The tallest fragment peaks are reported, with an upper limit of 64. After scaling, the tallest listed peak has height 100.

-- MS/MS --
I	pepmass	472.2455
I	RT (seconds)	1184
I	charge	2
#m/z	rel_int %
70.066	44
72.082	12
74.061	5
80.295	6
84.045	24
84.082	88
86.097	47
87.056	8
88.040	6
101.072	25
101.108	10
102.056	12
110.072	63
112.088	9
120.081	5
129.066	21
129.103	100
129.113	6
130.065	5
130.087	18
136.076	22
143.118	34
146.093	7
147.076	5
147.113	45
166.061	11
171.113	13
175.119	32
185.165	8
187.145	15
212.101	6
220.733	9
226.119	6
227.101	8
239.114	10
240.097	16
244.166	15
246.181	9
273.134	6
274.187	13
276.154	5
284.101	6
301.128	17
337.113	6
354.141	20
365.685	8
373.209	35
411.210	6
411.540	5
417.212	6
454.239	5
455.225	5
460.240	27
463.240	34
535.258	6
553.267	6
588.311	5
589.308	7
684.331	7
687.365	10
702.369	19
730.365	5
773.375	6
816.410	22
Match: QQNLSPEK (0.99)
Elemental formula: C39H66N12O15; Precursor mass error: -0.6 ppm; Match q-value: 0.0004; Protein's organism: Homo sapiens; Neutral mass: 942.476 Da; Stretches of unproven order: N3-L4
Marked peaks:
- P immonium, 70.066
- E-H2O immonium, 84.045
- K-NH3 immonium, 84.082
- L/I immonium, 86.097
- N immonium, 87.056
- a1, 101.072
- K immonium, 101.108
- E immonium, 102.056
- y1-H2O, 129.103
- y1-NH3, 130.087
- y1, 147.113
- b2-H2O, 239.114
- b2-NH3, 240.097
- y2, 276.154
- b3-NH3, 354.141
- y3, 373.209
- y4, 460.240
- precursor-H2O(2+), 463.240
- b5-H2O, 553.267
- y6, 687.365

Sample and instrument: Sample from Homo sapiens. Sample conditions: strain: HEK293; material: cell lysate; extract: GFP-Trap affinity pull-down. The protein sample was treated with trypsin for digestion. Acquisition: HCD on Q Exactive HF-X.